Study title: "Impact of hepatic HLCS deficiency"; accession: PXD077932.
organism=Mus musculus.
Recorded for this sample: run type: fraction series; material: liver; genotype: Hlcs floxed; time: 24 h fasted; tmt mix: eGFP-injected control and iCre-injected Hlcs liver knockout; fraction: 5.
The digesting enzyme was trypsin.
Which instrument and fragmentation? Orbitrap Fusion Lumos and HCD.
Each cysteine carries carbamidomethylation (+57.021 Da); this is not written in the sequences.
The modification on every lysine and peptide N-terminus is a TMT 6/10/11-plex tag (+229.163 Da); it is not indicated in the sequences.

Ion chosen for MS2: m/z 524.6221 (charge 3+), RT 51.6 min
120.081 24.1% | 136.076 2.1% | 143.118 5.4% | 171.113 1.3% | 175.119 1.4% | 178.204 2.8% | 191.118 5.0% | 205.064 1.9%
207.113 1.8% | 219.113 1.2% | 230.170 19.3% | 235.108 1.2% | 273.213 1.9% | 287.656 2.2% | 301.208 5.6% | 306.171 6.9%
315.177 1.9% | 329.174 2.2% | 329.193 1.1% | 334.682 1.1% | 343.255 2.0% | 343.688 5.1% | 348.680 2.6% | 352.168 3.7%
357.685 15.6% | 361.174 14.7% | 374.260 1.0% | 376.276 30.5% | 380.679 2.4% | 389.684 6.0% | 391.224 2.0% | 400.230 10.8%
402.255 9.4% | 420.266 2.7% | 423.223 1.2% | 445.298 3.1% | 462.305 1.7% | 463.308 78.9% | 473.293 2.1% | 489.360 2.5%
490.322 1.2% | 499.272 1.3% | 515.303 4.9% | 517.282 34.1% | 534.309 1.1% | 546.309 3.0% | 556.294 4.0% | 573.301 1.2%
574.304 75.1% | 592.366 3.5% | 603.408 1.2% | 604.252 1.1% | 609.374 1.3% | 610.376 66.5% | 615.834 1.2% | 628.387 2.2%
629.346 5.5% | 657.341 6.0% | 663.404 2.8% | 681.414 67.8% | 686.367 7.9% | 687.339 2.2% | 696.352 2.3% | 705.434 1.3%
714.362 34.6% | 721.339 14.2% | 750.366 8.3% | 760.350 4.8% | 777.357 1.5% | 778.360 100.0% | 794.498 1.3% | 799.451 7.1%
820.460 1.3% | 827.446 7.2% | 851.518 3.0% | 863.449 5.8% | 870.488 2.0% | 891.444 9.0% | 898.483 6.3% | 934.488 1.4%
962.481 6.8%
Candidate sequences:
1. ATN[Deamidated]GM[Oxidation]GLAFSK (0.99)
Mass error: +0.9 ppm | Share of listed intensity explained: 82% | Precursor neutral mass: 1570.844 Da
Annotation: 376.276 -> y1 | 463.308 -> y2 | 610.376 -> y3 | 681.414 -> y4 | 794.498 -> y5 | 851.518 -> y6 | 301.208 -> b1 | 402.255 -> b2 | 517.282 -> b3 | 574.304 -> b4 | 721.339 -> b5 | 778.360 -> b6 | 891.444 -> b7 | 962.481 -> b8 | 445.298 -> y2-H2O | 592.366 -> y3-H2O | 663.404 -> y4-H2O | 499.272 -> b3-H2O | 556.294 -> b4-H2O | 657.341 -> b5-CH4SO | 714.362 -> b6-CH4SO | 760.350 -> b6-H2O | 827.446 -> b7-CH4SO | 898.483 -> b8-CH4SO | 273.213 -> a1 | 374.260 -> a2 | 546.309 -> a4 | 750.366 -> a6 | 863.449 -> a7 | 934.488 -> a8 | 143.118 -> GL-CO internal | 171.113 -> GL internal | 191.118 -> AF-CO internal | 205.064 -> GM[Oxidation] internal | 207.113 -> FS-CO internal | 219.113 -> AF internal | 235.108 -> FS internal | 120.081 -> imm(F) | 230.170 -> whole tag